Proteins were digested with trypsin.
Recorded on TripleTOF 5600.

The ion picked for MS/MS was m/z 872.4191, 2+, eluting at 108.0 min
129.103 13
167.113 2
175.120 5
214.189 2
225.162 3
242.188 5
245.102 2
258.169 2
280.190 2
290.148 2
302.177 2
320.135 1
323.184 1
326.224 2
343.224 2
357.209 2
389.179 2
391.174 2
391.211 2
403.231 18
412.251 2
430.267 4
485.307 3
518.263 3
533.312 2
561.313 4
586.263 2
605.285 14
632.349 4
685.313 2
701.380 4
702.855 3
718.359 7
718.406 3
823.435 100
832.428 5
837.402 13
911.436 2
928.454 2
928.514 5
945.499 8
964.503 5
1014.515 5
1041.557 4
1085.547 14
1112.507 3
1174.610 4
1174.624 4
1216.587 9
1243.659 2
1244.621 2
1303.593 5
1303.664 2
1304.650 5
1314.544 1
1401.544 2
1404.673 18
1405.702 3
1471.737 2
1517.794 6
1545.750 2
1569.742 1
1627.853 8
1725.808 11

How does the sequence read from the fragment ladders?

The neutral mass of the precursor (m/z 872.4191, 2+) is 1742.824 Da.

y series read C-terminus first; origin at water plus a proton (19.018):
y1 175.120: +156.102 = R
y2 290.148: +115.028 = D
y3 403.231: +113.083 = L/I
y4 518.263: +115.032 = D
y5 605.285: +87.022 = S
y6 718.359: +113.074 = L/I
y8 945.499: +227.140 = a gap that could be A + R, or L/I + N, or Q + V
y9 1112.507: +167.008 = S(+79.97)
From the final y ion to the full peptide (MH+): 631.32 = a stretch that the mass alone does not identify

The b-ion series, read from the N-terminus, with a start of 1.007 (one proton):
b2 242.188: +241.181 = a gap that could be K + L/I
b4 430.267: +188.079 = a gap that could be G + M, or S + T
b5 561.313: +131.046 = M
b6 632.349: +71.036 = A
b 1569.742: +937.393 = a stretch that the mass alone does not identify
From the last b ion to the whole peptide (MH+, less water): 156.08 = R

Partial sequence: [241.181][188.079]MAS[Phospho][227.140]LSDLDR. Read L as L or I.

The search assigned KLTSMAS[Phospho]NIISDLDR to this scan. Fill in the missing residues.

The gap of 241.181 is KL, calculated 241.179.
The gap of 188.079 is TS, calculated 188.080.
The gap of 227.140 is NI, calculated 227.127.
Its calculated mass is 1742.827 Da, and the precursor gives 1742.824.

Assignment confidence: very strong, 98%
Matched peaks:
175.120  y1
290.148  y2
403.231  y3
518.263  y4
605.285  y5
718.359  y6
945.499  y8
1112.507  y9
242.188  b2
430.267  b4
561.313  b5
632.349  b6
1569.742  b14
1014.515  y9-H3PO4
1085.547  y10-H3PO4
1216.587  y11-H3PO4
1303.664  y12-H3PO4
1404.673  y13-H3PO4
702.855  y13-H3PO4^2
1517.794  y14-H3PO4
225.162  b2-NH3
412.251  b4-H2O
701.380  b7-H3PO4
391.174  b7-H2O^2
928.514  b9-H3PO4
1041.557  b10-H3PO4
1243.659  b12-H3PO4
1471.737  b14-H3PO4
214.189  a2
533.312  a5
823.435  precursor-H3PO4^2